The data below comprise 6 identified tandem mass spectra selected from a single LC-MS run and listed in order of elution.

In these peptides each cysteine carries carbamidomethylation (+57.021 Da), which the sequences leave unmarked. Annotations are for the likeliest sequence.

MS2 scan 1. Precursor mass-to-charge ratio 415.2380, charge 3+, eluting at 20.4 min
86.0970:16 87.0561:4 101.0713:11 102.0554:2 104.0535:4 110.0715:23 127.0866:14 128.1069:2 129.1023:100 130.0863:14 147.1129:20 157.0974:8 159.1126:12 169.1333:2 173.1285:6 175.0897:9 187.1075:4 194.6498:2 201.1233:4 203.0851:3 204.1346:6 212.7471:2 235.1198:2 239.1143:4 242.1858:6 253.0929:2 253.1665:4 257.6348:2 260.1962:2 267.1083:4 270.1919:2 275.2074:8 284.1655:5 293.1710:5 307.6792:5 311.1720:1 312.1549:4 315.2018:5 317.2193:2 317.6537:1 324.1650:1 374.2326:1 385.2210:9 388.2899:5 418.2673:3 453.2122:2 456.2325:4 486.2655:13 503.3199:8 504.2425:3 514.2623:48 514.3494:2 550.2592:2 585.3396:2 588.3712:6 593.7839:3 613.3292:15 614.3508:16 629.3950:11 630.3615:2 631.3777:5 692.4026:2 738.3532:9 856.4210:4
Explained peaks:
* 147.1129 = y1
* 275.2074 = y2
* 388.2899 = y3
* 194.6498 = y3^2
* 503.3199 = y4
* 631.3777 = y5
* 270.1919 = b2
* 385.2210 = b3
* 514.2623 = b4
* 257.6348 = b4^2
* 613.3292 = b5
* 856.4210 = b7
* 129.1023 = y1-H2O
* 130.0863 = y1-NH3
* 614.3508 = y5-NH3
* 307.6792 = y5-NH3^2
* 253.1665 = b2-NH3
* 127.0866 = b2-NH3^2
* 486.2655 = a4
* 585.3396 = a5
* 86.0970 = L/I immonium
* 101.0713 = Q immonium
* 102.0554 = E immonium
Best match: LRDEVQDLKK (confident)

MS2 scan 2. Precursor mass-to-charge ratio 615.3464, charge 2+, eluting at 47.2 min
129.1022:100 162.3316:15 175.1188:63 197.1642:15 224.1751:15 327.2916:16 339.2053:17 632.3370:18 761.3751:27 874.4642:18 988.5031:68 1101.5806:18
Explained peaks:
* 175.1188 = y1
* 632.3370 = y6
* 761.3751 = y7
* 874.4642 = y8
* 988.5031 = y9
* 1101.5806 = y10
* 224.1751 = b2-H2O
* 339.2053 = b3-NH3
Best match: KLNLETGLADR (confident)

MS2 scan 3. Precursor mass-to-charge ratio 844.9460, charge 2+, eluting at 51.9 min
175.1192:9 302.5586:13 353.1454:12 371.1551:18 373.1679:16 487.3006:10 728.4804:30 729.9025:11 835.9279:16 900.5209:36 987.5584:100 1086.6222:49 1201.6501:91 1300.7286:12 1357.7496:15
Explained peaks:
* 175.1192 = y1
* 487.3006 = y4
* 728.4804 = y6
* 900.5209 = y8
* 987.5584 = y9
* 1086.6222 = y10
* 1201.6501 = y11
* 1300.7286 = y12
* 1357.7496 = y13
* 729.9025 = y14^2
* 371.1551 = b4-H2O
Best match: ETTGVDVSGDKIALQR (confident)

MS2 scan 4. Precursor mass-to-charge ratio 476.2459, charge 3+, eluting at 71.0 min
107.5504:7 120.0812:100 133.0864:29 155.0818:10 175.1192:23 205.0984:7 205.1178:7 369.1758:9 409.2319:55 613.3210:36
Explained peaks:
* 175.1192 = y1
* 409.2319 = y3
* 205.1178 = y3^2
* 613.3210 = y5
* 205.0984 = b2
* 155.0818 = internal GP
* 369.1758 = internal PGVD
* 120.0812 = F immonium
Best match: FGPGVDAGLGFPHR (fairly confident)

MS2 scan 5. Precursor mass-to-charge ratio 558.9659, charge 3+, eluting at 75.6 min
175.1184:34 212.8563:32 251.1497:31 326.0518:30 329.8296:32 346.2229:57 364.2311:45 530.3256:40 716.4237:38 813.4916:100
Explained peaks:
* 175.1184 = y1
* 530.3256 = y4
* 716.4237 = y6
* 813.4916 = y7
* 251.1497 = b2
* 364.2311 = b3
* 346.2229 = b3-H2O
Best match: HLLPGNDDPSVIELR (fairly confident)

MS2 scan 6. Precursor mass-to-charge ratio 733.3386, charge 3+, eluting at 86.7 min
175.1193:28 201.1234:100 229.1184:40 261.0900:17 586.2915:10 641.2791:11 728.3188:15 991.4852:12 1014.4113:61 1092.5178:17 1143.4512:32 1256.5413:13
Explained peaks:
* 175.1193 = y1
* 641.2791 = y5
* 728.3188 = y6
* 1014.4113 = y9
* 1143.4512 = y10
* 1256.5413 = y11
* 229.1184 = b2
* 201.1234 = a2
Best match: DIAGGPVGFQIEGNDSTSYDR (fairly confident)

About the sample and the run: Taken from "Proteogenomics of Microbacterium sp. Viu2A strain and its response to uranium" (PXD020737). The sample analysed here came from Microbacterium sp. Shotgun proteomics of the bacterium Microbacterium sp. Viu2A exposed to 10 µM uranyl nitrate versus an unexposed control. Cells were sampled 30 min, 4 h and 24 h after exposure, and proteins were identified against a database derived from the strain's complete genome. Proteins separated briefly by SDS-PAGE, excised as polyacrylamide bands, trypsin-digested; peptides analysed by nanoLC-MS/MS on a Q Exactive HF with a 180-min gradient. Conditions of this sample: strain: Viu2A. The protease used was trypsin. Run on Q Exactive HF.